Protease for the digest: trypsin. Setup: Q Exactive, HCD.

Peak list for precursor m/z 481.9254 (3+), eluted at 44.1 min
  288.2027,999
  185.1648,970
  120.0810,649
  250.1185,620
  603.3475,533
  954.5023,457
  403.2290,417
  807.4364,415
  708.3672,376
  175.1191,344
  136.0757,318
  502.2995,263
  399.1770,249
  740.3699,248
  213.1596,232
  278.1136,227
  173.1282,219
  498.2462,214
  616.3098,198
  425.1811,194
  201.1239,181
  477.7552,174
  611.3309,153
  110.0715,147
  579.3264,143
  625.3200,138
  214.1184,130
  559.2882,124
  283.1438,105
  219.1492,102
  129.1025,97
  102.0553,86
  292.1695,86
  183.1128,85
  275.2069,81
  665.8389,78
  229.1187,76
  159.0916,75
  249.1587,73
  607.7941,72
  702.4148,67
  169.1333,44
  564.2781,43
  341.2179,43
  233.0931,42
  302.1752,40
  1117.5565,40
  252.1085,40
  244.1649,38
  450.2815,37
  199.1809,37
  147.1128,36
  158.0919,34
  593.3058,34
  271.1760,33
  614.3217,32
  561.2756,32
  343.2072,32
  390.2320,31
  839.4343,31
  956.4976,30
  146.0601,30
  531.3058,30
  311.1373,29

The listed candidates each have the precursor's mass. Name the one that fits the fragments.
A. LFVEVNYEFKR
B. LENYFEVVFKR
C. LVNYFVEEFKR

It's C: LVNYFVEEFKR.

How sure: confident, 99%
Peak assignments: 185.1648 -> a2 | 120.0810 -> immonium F | 250.1185 -> int NY-CO | 954.5023 -> y7 | 807.4364 -> y6 | 708.3672 -> y5 | 175.1191 -> y1 | 136.0757 -> immonium Y | 213.1596 -> b2 | 278.1136 -> int NY | 616.3098 -> y9(2+) | 425.1811 -> int NYF | 201.1239 -> int VE-CO | 477.7552 -> y7(2+) | 579.3264 -> y4 | 214.1184 -> int VN | 559.2882 -> y8(2+) | 283.1438 -> int YF-CO | 102.0553 -> immonium E | 665.8389 -> y10(2+) | 229.1187 -> int VE | 607.7941 -> y9-NH3(2+) | 1117.5565 -> y8 | 450.2815 -> y3 | 158.0919 -> y1-NH3 | 311.1373 -> int YF